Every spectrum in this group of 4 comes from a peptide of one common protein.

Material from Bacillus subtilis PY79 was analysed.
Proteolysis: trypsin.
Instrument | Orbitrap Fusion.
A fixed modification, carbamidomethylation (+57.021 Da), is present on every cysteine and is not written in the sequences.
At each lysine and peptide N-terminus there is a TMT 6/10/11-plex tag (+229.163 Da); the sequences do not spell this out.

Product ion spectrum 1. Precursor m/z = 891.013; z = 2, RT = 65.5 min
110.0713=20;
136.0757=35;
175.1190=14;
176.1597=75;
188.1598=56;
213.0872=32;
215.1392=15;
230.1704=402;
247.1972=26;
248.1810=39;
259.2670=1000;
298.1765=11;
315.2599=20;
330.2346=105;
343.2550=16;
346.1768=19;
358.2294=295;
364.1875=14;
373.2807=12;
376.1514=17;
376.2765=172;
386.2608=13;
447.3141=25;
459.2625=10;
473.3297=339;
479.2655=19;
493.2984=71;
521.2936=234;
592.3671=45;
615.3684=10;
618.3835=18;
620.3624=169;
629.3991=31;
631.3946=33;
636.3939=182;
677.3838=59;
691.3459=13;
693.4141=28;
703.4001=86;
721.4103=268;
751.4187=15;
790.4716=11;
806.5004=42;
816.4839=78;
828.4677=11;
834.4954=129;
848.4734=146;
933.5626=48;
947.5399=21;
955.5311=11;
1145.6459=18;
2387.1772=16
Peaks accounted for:
m/z 376.2765: y1
m/z 473.3297: y2
m/z 636.3939: y3
m/z 751.4187: y4
m/z 848.4734: y5
m/z 947.5399: y6
m/z 358.2294: b1
m/z 521.2936: b2
m/z 620.3624: b3
m/z 721.4103: b4
m/z 834.4954: b5
m/z 933.5626: b6
m/z 1145.6459: b8
m/z 618.3835: y3-H2O
m/z 703.4001: b4-H2O
m/z 816.4839: b5-H2O
m/z 330.2346: a1
m/z 493.2984: a2
m/z 592.3671: a3
m/z 693.4141: a4
m/z 806.5004: a5
m/z 213.0872: int. PD
m/z 215.1392: int. TI
m/z 346.1768: int. YVT-H2O
m/z 364.1875: int. YVT
m/z 376.1514: int. PDY
m/z 136.0757: Y immonium
m/z 230.1704: whole tag
Best hit: QYVTIVPDYPK (99%)

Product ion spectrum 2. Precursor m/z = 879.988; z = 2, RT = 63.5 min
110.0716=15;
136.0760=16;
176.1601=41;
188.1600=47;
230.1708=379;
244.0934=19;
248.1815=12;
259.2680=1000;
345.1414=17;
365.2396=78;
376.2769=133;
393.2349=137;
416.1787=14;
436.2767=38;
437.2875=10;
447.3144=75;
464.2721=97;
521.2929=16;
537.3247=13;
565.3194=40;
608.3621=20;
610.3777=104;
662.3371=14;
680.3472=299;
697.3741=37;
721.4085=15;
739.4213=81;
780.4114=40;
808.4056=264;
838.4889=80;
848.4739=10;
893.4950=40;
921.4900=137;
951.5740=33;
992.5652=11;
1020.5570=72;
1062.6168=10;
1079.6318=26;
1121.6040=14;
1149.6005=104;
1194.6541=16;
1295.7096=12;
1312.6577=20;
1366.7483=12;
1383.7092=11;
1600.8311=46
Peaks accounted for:
m/z 376.2769: y1
m/z 447.3144: y2
m/z 610.3777: y3
m/z 739.4213: y4
m/z 838.4889: y5
m/z 951.5740: y6
m/z 1079.6318: y7
m/z 1194.6541: y8
m/z 1295.7096: y9
m/z 1366.7483: y10
m/z 393.2349: b1
m/z 464.2721: b2
m/z 565.3194: b3
m/z 680.3472: b4
m/z 808.4056: b5
m/z 921.4900: b6
m/z 1020.5570: b7
m/z 1149.6005: b8
m/z 1312.6577: b9
m/z 1383.7092: b10
m/z 721.4085: y4-H2O
m/z 662.3371: b4-H2O
m/z 365.2396: a1
m/z 436.2767: a2
m/z 537.3247: a3
m/z 780.4114: a5
m/z 893.4950: a6
m/z 992.5652: a7
m/z 1121.6040: a8
m/z 244.0934: int. DQ
m/z 345.1414: int. TDQ
m/z 416.1787: int. ATDQ
m/z 136.0760: Y immonium
m/z 230.1708: whole tag
Best hit: YATDQIVEYAK (99%)

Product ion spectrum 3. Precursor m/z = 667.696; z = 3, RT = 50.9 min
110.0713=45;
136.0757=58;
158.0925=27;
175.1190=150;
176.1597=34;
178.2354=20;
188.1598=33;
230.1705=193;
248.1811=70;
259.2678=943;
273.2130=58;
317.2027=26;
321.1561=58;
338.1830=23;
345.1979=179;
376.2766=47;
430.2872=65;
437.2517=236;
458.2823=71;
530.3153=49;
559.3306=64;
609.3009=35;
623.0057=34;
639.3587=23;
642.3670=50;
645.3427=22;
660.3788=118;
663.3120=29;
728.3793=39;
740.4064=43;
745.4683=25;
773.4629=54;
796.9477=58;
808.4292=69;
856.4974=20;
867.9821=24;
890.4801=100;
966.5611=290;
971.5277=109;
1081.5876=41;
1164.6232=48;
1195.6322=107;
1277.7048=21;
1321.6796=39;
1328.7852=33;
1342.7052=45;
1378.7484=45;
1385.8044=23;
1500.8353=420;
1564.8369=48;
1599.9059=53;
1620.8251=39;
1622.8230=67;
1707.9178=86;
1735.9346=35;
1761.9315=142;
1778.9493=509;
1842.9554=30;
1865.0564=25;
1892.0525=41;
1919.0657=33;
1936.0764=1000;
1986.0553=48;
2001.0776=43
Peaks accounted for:
m/z 175.1190: y1
m/z 338.1830: y2
m/z 437.2517: y3
m/z 609.3009: y5
m/z 966.5611: y6
m/z 1081.5876: y7
m/z 345.1979: b1
m/z 458.2823: b2
m/z 559.3306: b3
m/z 660.3788: b4
m/z 773.4629: b5
m/z 1564.8369: b10
m/z 158.0925: y1-NH3
m/z 321.1561: y2-NH3
m/z 1164.6232: y8-CH4SO
m/z 1277.7048: y9-CH4SO
m/z 1378.7484: y10-CH4SO
m/z 642.3670: b4-H2O
m/z 856.4974: b6-CH4SO
m/z 971.5277: b7-CH4SO
m/z 1328.7852: b8-CH4SO
m/z 1385.8044: b9-CH4SO
m/z 1500.8353: b10-CH4SO
m/z 1599.9059: b11-CH4SO
m/z 317.2027: a1
m/z 430.2872: a2
m/z 745.4683: a5
m/z 2001.0776: p
m/z 530.3153: int. DKG
m/z 645.3427: int. DKGD
m/z 136.0757: Y immonium
m/z 230.1705: whole tag
Best hit: DITTLM(ox)DKGDVYR (99%)

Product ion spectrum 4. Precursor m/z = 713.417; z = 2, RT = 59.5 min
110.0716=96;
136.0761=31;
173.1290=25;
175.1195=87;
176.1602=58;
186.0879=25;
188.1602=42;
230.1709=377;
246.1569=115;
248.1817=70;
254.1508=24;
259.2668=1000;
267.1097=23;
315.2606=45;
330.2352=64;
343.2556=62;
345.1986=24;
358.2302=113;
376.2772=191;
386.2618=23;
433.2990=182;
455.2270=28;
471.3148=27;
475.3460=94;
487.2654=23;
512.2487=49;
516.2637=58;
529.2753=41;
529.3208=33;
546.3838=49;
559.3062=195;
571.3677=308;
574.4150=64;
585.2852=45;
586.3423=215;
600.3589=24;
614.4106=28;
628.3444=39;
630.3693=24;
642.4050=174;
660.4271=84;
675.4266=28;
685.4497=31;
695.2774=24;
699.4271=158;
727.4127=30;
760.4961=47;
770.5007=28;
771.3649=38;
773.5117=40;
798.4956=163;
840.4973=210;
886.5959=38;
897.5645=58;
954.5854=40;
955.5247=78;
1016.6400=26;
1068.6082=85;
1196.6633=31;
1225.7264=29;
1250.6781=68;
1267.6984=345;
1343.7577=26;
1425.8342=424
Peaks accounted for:
m/z 175.1195: y1
m/z 246.1569: y2
m/z 529.2753: y5
m/z 628.3444: y6
m/z 727.4127: y7
m/z 840.4973: y8
m/z 955.5247: y9
m/z 1068.6082: y10
m/z 358.2302: b1
m/z 471.3148: b2
m/z 586.3423: b3
m/z 699.4271: b4
m/z 798.4956: b5
m/z 897.5645: b6
m/z 954.5854: b7
m/z 455.2270: y4-NH3
m/z 512.2487: y5-NH3
m/z 330.2352: a1
m/z 770.5007: a5
m/z 1425.8342: p
m/z 254.1508: int. VGP
m/z 230.1709: whole tag
Best hit: QIDLVVGPEAR (99%)

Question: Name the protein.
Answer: Adenine phosphoribosyltransferase (apt, O34443).

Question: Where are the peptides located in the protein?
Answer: QYVTIVPDYPK (5-15), DITTLMDKGDVYR (22-34), YATDQIVEYAK (35-45), QIDLVVGPEAR (48-58).

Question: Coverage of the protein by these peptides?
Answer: Covered residues: 46/170 (27%).